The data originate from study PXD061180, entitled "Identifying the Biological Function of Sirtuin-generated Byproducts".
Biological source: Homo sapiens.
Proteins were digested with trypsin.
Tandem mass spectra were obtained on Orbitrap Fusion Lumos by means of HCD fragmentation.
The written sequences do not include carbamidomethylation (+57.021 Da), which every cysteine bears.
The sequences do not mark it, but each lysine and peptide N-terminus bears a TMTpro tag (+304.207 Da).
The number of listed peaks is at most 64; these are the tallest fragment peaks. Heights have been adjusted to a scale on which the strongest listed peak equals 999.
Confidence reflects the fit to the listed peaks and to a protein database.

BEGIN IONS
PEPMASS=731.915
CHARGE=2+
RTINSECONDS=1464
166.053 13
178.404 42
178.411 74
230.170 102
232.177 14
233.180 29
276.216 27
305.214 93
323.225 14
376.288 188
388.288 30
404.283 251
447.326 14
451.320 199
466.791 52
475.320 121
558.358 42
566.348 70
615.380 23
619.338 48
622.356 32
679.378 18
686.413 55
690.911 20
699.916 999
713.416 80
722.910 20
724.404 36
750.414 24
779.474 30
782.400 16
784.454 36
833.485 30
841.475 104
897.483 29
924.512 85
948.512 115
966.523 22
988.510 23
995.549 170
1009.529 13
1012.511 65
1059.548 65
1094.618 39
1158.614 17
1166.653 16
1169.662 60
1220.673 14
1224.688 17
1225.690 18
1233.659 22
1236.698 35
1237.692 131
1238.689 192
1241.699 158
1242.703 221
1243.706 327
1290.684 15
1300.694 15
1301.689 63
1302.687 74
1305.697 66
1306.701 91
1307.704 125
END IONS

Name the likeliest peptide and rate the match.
{"VAM(ox)GAFDK": 0.99}

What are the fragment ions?
intact tag 305.21
a1 376.29
b1 404.28
a2 447.33
y1 451.32
b2 475.32
b3-64 558.36
y2 566.35
b4-64 615.38
b3 622.36
b4 679.38
b5-64 686.41
precursor-64^2 699.92
y3 713.42
precursor-18^2 722.91
b5 750.41
y4 784.45
b6-64 833.49
y5 841.48
b6 897.48
y6-64 924.51
b7-64 948.51
y6 988.51
y7-64 995.55
b7 1012.51
y7 1059.55

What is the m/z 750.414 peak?
The ion observed at m/z 750.414 is b5. It represents the first 5 residues (VAMGA), charge 1+.

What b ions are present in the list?
b1, b2, b3, b4, b5, b6 and b7.